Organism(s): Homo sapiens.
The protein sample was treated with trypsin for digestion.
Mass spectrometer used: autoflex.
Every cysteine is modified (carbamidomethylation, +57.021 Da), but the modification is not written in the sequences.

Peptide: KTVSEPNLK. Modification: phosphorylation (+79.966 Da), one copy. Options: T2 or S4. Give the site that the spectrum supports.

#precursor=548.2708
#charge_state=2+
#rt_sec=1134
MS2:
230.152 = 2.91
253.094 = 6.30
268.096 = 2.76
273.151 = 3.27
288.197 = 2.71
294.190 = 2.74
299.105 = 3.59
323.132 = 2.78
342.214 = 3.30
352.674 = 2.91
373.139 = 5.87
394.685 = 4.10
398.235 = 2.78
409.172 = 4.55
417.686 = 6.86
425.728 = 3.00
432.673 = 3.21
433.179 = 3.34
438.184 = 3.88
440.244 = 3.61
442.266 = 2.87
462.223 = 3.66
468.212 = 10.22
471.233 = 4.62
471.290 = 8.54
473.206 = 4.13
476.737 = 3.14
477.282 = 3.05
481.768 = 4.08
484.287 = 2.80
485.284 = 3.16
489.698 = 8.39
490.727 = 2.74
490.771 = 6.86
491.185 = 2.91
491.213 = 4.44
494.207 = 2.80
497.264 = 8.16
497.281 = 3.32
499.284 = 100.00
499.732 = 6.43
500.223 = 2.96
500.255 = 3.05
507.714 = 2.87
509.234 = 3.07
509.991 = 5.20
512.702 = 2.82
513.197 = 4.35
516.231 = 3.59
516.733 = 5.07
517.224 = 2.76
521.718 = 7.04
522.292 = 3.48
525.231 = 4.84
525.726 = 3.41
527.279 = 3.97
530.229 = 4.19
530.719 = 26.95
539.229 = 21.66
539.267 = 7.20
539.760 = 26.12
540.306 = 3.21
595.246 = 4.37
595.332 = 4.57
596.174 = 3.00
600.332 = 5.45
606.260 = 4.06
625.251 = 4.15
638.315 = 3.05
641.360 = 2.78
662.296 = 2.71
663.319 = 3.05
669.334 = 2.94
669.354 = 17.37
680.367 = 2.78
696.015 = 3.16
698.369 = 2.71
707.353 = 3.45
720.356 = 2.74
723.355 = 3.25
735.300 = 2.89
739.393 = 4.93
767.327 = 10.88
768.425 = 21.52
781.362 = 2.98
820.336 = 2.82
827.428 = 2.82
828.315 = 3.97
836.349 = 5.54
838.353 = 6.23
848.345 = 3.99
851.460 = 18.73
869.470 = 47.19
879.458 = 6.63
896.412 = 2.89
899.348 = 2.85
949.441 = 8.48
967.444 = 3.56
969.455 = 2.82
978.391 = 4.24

Answer: S4 (KTVS(ph)EPNLK). The observation of b2 at 230.152 and y6 at 767.327 is consistent with S4 and inconsistent with T2.

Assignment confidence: 0.99
Interpreted peaks:
- 499.284: p-H3PO4^2
- 869.470: y8-H3PO4
- 539.760: p-NH3^2
- 768.425: y7-H3PO4
- 851.460: b8-H3PO4
- 669.354: y6-H3PO4
- 767.327: y6
- 471.290: y4
- 949.441: b8
- 539.267: p-H2O^2
- 836.349: b7
- 600.332: y5
- 625.251: b5
- 527.279: b5-H3PO4
- 967.444: y8
- 230.152: b2
- 398.235: b4-H3PO4